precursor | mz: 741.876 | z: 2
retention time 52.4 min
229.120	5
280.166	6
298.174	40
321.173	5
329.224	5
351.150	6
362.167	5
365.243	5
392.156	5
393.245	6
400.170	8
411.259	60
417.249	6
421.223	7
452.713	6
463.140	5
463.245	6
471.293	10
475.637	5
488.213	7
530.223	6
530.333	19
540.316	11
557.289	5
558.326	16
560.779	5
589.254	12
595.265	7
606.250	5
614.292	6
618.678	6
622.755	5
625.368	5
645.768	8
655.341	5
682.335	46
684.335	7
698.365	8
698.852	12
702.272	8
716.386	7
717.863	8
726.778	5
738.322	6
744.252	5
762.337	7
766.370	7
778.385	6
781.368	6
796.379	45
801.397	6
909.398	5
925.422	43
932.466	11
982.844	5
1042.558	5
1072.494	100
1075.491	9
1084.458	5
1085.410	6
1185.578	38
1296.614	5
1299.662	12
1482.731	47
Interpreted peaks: b3-H2O (280.166), b3 (298.174), y3 (321.173), int(PTY) (362.167), b4-H2O (393.245), b4 (411.259), int(PIIF) (471.293), int(FENP) (488.213), a5 (530.333), b5-H2O (540.316), b5 (558.326), y6 (682.335), y12²⁺ (698.365), y7 (796.379), y8 (925.422), y9 (1072.494), y10 (1185.578), p (1482.731)
Rank 1: SPIIFENPTYSSK (prob. 0.99)
Calculated monoisotopic mass: 1481.7402 Da
Intensity explained: 63%
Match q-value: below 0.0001
Measured neutral mass: 1481.737 Da

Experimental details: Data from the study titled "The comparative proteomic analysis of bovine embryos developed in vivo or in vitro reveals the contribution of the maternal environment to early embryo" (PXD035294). Origin (species): Bos taurus. Digest: trypsin. MS instrument: timsTOF.